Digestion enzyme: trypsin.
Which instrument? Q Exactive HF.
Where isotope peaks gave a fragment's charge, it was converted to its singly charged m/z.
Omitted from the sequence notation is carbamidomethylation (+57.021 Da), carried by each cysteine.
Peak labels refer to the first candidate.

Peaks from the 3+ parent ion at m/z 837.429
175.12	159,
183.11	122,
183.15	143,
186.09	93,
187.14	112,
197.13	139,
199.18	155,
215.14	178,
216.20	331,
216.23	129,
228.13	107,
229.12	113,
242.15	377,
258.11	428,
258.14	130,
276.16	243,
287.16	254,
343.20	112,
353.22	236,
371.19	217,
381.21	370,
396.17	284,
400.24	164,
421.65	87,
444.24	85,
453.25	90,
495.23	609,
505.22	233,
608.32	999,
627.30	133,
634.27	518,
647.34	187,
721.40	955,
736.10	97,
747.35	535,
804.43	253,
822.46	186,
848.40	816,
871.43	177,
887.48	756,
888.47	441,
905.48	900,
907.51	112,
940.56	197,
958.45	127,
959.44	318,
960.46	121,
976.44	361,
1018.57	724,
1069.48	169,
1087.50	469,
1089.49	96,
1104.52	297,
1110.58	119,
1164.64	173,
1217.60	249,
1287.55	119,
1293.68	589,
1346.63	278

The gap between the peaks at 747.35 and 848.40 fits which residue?
Gap 101.05: threonine (T), residue mass 101.05.

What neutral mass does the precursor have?
Neutral mass: 2509.265 Da; formula: (m/z − 1.00728) × 3.

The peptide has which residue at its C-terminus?
It is lysine (K).

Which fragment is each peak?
{"y2": 276.16, "y4": 505.22, "y5": 634.27, "y6": 747.35, "y7": 848.40, "y8": 976.44, "y9": 1104.52, "y10": 1217.60, "y11": 1346.63, "b3": 396.17, "b4": 495.23, "b5": 608.32, "b6": 721.40, "b7": 822.46, "b10": 1164.64, "b11": 1293.68, "b11++": 647.34, "y2-H2O": 258.14, "y8-H2O": 958.45, "y8-NH3": 959.44, "y9-NH3": 1087.50, "b7-H2O": 804.43, "b8-H2O": 905.48, "b8-H2O++": 453.25, "b9-H2O": 1018.57, "int(LT-CO)": 187.14, "int(LT-H2O)": 197.13, "int(LT)": 215.14, "int(IQ)": 242.15, "int(QE)": 258.11, "int(IQE)": 371.19, "int(TTIQ)": 444.24}

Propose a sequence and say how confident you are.
[Gln->pyro-Glu]-QFHVLLTTIQELQQTLENDEK, 99%

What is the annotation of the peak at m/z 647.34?
m/z 647.34 is identified as b11++, representing the first 11 residues (QFHVLLTTIQE), charge 2+.

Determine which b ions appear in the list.
b3, b4, b5, b6, b7, b10 and b11.

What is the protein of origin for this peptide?
THO complex subunit 7 homolog (thoc7, Q6DGZ3), residues 167 to 187.